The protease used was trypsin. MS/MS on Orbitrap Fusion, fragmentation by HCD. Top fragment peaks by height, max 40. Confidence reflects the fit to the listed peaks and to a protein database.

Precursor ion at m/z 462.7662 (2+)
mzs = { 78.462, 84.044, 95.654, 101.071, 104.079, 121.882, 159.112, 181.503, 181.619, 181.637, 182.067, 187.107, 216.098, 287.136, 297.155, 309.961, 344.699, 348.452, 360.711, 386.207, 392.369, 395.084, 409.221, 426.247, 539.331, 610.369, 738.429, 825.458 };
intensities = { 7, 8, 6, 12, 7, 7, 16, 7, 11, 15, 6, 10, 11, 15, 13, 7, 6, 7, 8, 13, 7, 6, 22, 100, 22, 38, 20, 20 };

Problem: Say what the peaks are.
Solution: 426.247: y4 | 539.331: y5 | 610.369: y6 | 738.429: y7 | 825.458: y8 | 187.107: b2 | 386.207: b4 | 409.221: y4-NH3 | 297.155: b3-H2O | 159.112: a2 | 216.098: internal-SQ | 287.136: internal-SQA | 84.044: imm Q-NH3 | 101.071: imm Q

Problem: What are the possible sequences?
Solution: VSQAIPGPR (prob. 99%)

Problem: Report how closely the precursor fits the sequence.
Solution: Calc. m/z 462.7667, error -1.1 ppm.

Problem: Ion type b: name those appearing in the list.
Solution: b2 and b4.